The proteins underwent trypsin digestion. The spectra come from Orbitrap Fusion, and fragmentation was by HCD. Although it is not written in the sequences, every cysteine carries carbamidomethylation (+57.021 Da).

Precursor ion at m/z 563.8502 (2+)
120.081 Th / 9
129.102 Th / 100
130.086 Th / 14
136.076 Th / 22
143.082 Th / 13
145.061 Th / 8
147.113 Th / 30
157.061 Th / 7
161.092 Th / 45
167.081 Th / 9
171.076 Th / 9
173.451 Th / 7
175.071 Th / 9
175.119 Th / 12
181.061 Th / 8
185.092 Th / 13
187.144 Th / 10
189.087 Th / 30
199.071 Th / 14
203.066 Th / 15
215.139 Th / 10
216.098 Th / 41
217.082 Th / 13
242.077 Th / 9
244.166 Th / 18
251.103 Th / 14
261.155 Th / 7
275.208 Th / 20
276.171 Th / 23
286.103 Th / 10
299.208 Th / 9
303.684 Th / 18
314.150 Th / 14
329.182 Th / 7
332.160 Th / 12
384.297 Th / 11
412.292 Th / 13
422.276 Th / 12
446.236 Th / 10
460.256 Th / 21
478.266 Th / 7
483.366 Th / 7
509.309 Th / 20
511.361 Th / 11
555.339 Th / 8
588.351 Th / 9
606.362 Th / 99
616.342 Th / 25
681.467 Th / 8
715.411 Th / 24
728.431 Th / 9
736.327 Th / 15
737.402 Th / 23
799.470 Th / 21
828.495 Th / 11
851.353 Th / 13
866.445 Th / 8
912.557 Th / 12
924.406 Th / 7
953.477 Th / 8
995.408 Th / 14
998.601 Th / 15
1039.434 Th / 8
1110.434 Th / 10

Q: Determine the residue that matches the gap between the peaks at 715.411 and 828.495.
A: It works out to 113.084, which fits leucine or isoleucine (L/I) (residue mass 113.084).

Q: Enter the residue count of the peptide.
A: Residues: 11.

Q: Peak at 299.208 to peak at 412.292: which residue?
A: With a residue mass of 113.084, leucine or isoleucine (L/I) matches the gap of 113.084.

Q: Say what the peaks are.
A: 147.113 [y1]; 261.155 [y2]; 446.236 [y4]; 616.342 [y6]; 715.411 [y7]; 828.495 [y8]; 998.601 [y10]; 299.208 [b3]; 412.292 [b4]; 511.361 [b5]; 681.467 [b7]; 129.102 [y1-H2O]; 130.086 [y1-NH3]; 384.297 [a4]; 483.366 [a5]; 555.339 [parent-NH3^2]

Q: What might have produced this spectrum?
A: KGLIVGIANNK (very strong)
Further peaks fit a co-eluting peptide: TSDYDRSVDGSDSEMPSFKK/4 at m/z 563.50, with 189.087 [b2]; 275.208 [y2]; 422.276 [y3]; 509.309 [y4]; 606.362 [y5]; 737.402 [y6]; 866.445 [y7]; 924.406 [b8]; 953.477 [y8]; 1039.434 [b9]